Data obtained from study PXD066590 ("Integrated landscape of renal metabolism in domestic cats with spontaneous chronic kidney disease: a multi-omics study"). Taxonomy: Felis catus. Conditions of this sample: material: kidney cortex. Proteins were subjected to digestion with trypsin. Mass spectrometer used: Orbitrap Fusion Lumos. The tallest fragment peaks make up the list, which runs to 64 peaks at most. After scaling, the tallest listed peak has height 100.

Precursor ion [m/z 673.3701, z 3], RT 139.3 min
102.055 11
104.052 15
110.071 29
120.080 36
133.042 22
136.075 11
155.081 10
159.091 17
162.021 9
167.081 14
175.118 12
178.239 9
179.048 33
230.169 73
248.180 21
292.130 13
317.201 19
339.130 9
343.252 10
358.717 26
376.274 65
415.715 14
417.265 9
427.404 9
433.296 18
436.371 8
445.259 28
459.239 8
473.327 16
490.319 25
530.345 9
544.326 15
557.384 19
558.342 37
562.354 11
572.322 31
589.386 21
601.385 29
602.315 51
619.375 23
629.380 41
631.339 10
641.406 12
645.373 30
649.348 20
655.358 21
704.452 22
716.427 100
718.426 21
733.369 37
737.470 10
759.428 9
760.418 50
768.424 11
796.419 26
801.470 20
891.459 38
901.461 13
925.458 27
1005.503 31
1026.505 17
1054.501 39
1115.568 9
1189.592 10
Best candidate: [TMT6plex]-TNLAMMNPSLPGWK[TMT6plex]
Probability correct: 0.99
Modified residues: a TMT 6/10/11-plex tag on the N-terminus and a TMT 6/10/11-plex tag on K14; Molecular formula: C85[13C]8H150N20[15N]2O23S2; Calculated monoisotopic mass: 2017.0895 Da; Explained intensity: 42%; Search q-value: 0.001; Source protein: Phosphoenolpyruvate carboxykinase, cytosolic [GTP] (PCK1, A0ABI7WKA3); Taxon: Felis catus; Measured neutral mass: 2017.088 Da; Residues the ladder does not order: T1-N2, P8-S9
Peak labels:
* 376.274 = y_1
* 562.354 = y_2
* 619.375 = y_3
* 716.427 = y_4
* 358.717 = y_4++
* 445.259 = b_2
* 558.342 = b_3
* 629.380 = b_4
* 760.418 = b_5
* 891.459 = b_6
* 1005.503 = b_7
* 1189.592 = b_9
* 417.265 = a_2
* 530.345 = a_3
* 601.385 = a_4
* 104.052 = imm M
* 159.091 = imm W
* 230.169 = cleaved tag